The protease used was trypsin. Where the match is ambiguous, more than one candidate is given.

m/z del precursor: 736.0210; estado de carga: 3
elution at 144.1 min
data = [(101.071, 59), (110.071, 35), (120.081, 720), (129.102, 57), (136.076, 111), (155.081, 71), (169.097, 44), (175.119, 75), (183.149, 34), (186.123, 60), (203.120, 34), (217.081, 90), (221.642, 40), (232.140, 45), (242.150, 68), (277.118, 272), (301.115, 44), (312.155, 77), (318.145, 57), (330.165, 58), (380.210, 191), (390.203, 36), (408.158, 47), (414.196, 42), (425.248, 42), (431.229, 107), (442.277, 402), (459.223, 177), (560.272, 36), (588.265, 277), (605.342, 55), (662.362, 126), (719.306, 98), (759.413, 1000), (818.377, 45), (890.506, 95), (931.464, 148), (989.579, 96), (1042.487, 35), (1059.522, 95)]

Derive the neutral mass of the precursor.
Computed: 2205.041 Da. Method: (m/z − 1.00728) × 3.

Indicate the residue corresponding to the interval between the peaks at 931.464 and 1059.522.
Gap: 128.058 | Match: glutamine (Q) | Residue mass: 128.059

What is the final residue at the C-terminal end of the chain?
R, that is, arginine.

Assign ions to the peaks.
175.119 is y1, 232.140 is y2, 442.277 is y4, 221.642 is y4++, 605.342 is y5, 662.362 is y6, 759.413 is y7, 380.210 is y7++, 931.464 is y9, 1059.522 is y10, 312.155 is b3, 459.223 is b4, 588.265 is b5, 719.306 is b6, 818.377 is b7, 425.248 is y4-NH3, 1042.487 is y10-NH3, 431.229 is a4, 560.272 is a5, 155.081 is int PG, 217.081 is int SE, 242.150 is int LQ, 277.118 is int FE, 301.115 is int QGD, 318.145 is int MVS, 330.165 is int SEL, 390.203 is int LFE, 408.158 is int FEM, 414.196 is int LQGD, 101.071 is Q immonium, 120.081 is F immonium, 136.076 is Y immonium

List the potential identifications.
(pyro)-QSLFEMVSELQGDPGYPLGR
Estimated confidence: near certain, 99%
Alternatives: nothing close

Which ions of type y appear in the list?
y1, y2, y4, y5, y6, y7, y9 and y10.